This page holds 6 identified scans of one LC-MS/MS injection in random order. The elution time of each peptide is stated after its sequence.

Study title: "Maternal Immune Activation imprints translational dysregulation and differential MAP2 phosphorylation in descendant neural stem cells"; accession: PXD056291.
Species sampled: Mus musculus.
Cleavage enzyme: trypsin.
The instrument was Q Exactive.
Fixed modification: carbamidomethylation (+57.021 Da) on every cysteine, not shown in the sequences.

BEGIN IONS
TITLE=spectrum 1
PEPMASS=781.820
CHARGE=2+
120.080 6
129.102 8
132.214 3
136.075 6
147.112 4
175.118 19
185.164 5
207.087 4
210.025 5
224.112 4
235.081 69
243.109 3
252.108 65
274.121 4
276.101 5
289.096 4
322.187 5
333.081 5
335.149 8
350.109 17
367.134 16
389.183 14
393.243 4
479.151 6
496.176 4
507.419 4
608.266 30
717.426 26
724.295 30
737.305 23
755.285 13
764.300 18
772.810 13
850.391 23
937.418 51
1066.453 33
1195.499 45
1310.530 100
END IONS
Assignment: NHDEESLECLCR picked at isotope +1
Match probability: 0.90
Assignments:
1310.53,y10
235.08,b2-NH3
252.11,b2
937.42,y7
1195.50,y9
1066.45,y8
724.30,y11²⁺
608.27,y4
850.39,y6
737.31,y5
175.12,y1
350.11,b3-NH3
367.13,b3
772.81,prec-NH3²⁺
335.15,y2
479.15,b4-NH3
496.18,b4
274.12,CL internal
224.11,a2
Retention time: 41.5 min

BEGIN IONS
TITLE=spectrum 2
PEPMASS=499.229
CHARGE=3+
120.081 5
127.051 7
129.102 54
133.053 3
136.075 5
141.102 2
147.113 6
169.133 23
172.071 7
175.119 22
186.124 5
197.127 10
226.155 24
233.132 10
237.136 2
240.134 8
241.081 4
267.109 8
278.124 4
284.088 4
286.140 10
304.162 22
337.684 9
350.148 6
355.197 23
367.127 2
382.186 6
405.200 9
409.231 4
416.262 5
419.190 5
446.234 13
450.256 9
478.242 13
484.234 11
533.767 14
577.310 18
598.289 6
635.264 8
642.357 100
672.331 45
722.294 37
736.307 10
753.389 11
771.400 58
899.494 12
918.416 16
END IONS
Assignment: GNEEVASHPEPSSR
Match probability: 0.99
Assignments:
672.33,y6
175.12,y1
533.77,y10²⁺
446.23,y4
484.23,y9²⁺
405.20,y7²⁺
172.07,b2
598.29,y11²⁺
284.09,b3-NH3
Retention time: 21.9 min

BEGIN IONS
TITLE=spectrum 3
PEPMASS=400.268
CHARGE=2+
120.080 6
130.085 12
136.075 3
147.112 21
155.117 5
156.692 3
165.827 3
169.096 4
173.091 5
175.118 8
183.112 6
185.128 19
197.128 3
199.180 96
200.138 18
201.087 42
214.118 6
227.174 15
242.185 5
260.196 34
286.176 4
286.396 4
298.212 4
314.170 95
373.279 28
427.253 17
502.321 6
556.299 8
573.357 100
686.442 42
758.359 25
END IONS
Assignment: LLAEILK
Match probability: 0.98
Assignments:
573.36,y5
199.18,a2
314.17,LAE internal
201.09,AE internal
686.44,y6
260.20,y2
373.28,y3
147.11,y1
185.13,LA internal
427.25,b4
227.17,b2
130.09,y1-NH3
502.32,y4
242.19,y2-H2O
173.09,AE-CO internal
298.21,b3
Retention time: 60.6 min

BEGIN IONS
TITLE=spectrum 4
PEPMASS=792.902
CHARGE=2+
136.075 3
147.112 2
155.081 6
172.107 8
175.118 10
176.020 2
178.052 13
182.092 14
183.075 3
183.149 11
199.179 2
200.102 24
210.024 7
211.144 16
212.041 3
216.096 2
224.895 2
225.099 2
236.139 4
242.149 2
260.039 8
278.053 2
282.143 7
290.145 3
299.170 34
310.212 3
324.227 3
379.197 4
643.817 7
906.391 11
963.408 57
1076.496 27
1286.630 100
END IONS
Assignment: QAVPLIGSQANSEDR
Match probability: 0.99
Assignments:
1286.63,y12
963.41,y9
299.17,b3
1076.50,y10
200.10,b2
211.14,PL internal
182.09,b2-H2O
183.15,PL-CO internal
906.39,y8
175.12,y1
172.11,a2
282.14,b3-NH3
643.82,y12²⁺
379.20,b4-NH3
183.08,b2-NH3
290.15,y2
310.21,VPL internal
324.23,PLI internal
216.10,SQ internal
Retention time: 50.3 min

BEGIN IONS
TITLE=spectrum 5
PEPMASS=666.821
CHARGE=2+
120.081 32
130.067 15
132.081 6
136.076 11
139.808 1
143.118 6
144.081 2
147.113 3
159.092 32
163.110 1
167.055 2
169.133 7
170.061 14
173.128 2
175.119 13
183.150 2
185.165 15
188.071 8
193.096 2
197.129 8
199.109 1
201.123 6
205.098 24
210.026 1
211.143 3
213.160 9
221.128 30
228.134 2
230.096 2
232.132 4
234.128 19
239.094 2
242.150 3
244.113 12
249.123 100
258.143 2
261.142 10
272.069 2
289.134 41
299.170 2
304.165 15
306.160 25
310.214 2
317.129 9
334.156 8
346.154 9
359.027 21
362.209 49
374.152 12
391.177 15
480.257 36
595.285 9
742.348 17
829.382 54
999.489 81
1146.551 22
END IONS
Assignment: WFGISFDTFGR
Match probability: 0.99
Assignments:
249.12,TF internal
999.49,y9
829.38,y7
480.26,y4
159.09,immonium W
120.08,immonium F
221.13,TF-CO internal
306.16,a2
205.10,FG internal
1146.55,y10
742.35,y6
391.18,b3
175.12,y1
595.29,y5
334.16,b2
201.12,IS internal
173.13,IS-CO internal
258.14,GIS internal
Retention time: 92.4 min

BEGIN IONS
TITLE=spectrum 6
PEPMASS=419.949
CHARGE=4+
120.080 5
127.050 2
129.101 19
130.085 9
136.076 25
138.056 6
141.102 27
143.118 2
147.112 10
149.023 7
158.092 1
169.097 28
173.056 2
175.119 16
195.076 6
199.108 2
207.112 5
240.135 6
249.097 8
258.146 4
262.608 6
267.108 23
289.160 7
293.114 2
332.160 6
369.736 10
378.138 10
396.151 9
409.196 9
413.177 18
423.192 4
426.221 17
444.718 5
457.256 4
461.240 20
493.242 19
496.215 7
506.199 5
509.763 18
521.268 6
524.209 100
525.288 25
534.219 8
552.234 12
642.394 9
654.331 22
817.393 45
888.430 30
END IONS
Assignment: HEEQPAPAYEVHNR
Match probability: 0.99
Assignments:
524.21,b4
817.39,y6
888.43,y7
169.10,PA internal
141.10,PA-CO internal
136.08,immonium Y
525.29,y4
267.11,b2
654.33,y5
493.24,y8²⁺
426.22,y3
175.12,y1
378.14,b3-H2O
396.15,b3
409.20,y6²⁺
249.10,b2-H2O
289.16,y2
496.22,a4
240.14,APA internal
262.61,b4²⁺
332.16,PAY internal
506.20,b4-H2O
444.72,y7²⁺
293.11,YE internal
158.09,y1-NH3
Retention time: 25.3 min